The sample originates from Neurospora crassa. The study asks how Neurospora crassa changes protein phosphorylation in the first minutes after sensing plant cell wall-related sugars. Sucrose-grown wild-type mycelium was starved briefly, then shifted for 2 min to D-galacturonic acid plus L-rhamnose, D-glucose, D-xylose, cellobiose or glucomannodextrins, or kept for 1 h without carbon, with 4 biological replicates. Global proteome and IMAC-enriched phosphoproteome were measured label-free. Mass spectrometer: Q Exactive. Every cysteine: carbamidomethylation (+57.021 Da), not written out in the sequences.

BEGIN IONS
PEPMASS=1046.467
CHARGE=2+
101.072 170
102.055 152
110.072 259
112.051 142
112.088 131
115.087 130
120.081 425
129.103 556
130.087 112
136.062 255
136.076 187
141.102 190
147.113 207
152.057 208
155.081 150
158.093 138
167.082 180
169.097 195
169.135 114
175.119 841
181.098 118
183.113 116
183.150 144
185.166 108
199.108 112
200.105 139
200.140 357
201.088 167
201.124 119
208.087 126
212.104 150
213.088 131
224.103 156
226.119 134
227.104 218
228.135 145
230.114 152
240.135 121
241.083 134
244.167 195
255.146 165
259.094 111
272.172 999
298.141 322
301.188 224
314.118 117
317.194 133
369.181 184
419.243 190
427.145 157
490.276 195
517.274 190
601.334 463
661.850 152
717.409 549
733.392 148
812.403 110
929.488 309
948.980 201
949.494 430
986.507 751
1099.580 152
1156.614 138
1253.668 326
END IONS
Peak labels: y1 175.119, y2 272.172, y3 419.243, y4 490.276, y7 717.409, y9 929.488, y10 986.507, y11 1099.580, y12 1156.614, y13 1253.668, b2 200.105, y1-NH3 158.093, y2-NH3 255.146, y14-H3PO4^2 661.850, y17-H3PO4^2 812.403, GGP internal 212.104, GLG internal 228.135, imm. Q 101.072, imm. R-NH3 112.088, imm. F 120.081
Call: AQNGGPM(ox)S(ph)PGLGPDGGLAFPR - 0.99
Mods: oxidation on M7 and phosphorylation on S8 | Molecular formula: C86H135N26O31PS | Calculated mass: 2090.9245 Da | Intensity explained: 43% | Observed mass: 2090.919 Da